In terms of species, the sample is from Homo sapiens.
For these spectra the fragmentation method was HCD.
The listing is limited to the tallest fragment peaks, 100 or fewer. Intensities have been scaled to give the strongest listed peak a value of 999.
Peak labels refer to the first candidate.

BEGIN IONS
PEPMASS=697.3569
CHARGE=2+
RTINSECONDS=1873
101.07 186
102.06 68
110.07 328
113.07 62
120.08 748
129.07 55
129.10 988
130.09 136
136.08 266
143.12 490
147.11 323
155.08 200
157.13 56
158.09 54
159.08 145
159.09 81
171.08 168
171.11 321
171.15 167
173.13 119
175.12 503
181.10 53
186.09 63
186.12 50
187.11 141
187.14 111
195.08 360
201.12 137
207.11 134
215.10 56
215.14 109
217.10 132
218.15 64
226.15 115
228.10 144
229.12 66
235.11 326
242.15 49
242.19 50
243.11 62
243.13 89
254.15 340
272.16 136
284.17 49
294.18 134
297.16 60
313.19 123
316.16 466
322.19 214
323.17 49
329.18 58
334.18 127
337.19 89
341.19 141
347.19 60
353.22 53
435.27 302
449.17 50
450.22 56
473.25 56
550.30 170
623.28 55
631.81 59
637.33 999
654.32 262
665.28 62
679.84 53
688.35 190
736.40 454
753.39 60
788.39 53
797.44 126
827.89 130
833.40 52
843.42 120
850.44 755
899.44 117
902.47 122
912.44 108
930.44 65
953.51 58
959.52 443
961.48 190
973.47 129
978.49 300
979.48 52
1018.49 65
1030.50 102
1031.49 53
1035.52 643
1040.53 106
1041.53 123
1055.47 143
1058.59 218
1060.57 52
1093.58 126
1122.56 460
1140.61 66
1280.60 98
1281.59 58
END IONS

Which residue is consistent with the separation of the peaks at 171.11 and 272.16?
They sit 101.05 apart, and that matches threonine (T) (residue mass 101.05).

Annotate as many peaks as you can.
  175.12 y1
  322.19 y2
  435.27 y3
  550.30 y4
  637.33 y5
  736.40 y6
  850.44 y7
  978.49 y8
  1035.52 y9
  1122.56 y10
  1280.60 y12
  171.11 b2
  272.16 b3
  158.09 y1-17
  961.48 y8-17
  1018.49 y9-17
  631.81 y12-18^2
  254.15 b3-18
  341.19 b4-18
  143.12 a2
  688.35 precursor-18^2
  159.08 internal GT
  186.09 internal GQ
  187.11 internal VS
  201.12 internal DI-28
  229.12 internal DI
  243.11 internal QN
  101.07 imm(Q)
  120.08 imm(F)

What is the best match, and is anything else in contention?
{"LGTSGQNVSDIFR": "99%"}
Probable co-eluting peptide: FSVVGSNQLIEAK, charge 2, m/z 696.38; its peaks: y1 147.11, y2 218.15, b2 235.11, b3 334.18, y3 347.19, y9 959.52, y10 1058.59